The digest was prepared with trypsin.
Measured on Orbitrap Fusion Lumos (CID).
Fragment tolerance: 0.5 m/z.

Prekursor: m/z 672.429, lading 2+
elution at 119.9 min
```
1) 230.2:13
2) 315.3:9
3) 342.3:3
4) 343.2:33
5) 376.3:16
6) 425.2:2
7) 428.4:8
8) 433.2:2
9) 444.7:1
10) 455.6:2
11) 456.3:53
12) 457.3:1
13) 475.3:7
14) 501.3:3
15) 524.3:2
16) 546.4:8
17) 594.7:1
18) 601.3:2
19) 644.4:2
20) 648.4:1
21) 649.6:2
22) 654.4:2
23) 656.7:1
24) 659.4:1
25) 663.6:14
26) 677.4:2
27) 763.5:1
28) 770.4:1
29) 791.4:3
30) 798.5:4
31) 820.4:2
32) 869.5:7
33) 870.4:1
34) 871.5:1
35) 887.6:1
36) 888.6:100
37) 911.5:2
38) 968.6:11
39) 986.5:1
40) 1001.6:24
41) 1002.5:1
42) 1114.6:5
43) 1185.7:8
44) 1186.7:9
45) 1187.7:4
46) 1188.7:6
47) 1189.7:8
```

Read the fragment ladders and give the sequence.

From precursor m/z 672.429 and charge 2+, the neutral mass comes to 1342.843 Da.

The y-ion series, read from the C-terminus, with a start of 19.018 (water plus a proton):
y1 376.3: +357.3 = K(+229.16)
y2 475.3: +99.0 = V
y3 546.4: +71.1 = A
y5 791.4: +245.0 = a gap (could be M + N, in either order)
y6 888.6: +97.2 = P
y7 1001.6: +113.0 = L/I
Gap from the last y ion to MH+: 342.3 = L/I with the terminal +229.16

Take a proton (1.007) as the start and read the b series from the N-terminus:
b1 343.2: +342.2 = L/I with the terminal +229.16
b2 456.3: +113.1 = L/I
b? 798.5: +342.2 = a gap (could be R + W, in either order)
b? 869.5: +71.0 = A
b? 968.6: +99.1 = V
From the last b ion to the whole peptide (MH+, less water): 357.2 = K(+229.16)

Combined: (+229.16)-LLP{245.0}AVK(+229.16). These steps give only the mass of each gap. Mass does not tell L from I, so L stands for either.

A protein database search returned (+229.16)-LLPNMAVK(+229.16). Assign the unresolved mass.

245.0 Da is NM, whose residues add up to 245.083.
Peptide mass: 1342.841 Da (calculated).

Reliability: confident, 99%
Fragment assignments: {"315.3": "a1", "343.2": "b1", "376.3": "y1", "428.4": "a2", "456.3": "b2", "475.3": "y2", "501.3": "y7^2", "546.4": "y3", "663.6": "parent-18^2", "791.4": "y5", "798.5": "b5", "869.5": "b6", "870.4": "b6 M+1", "888.6": "y6", "968.6": "b7", "1001.6": "y7", "1002.5": "y7 M+1"}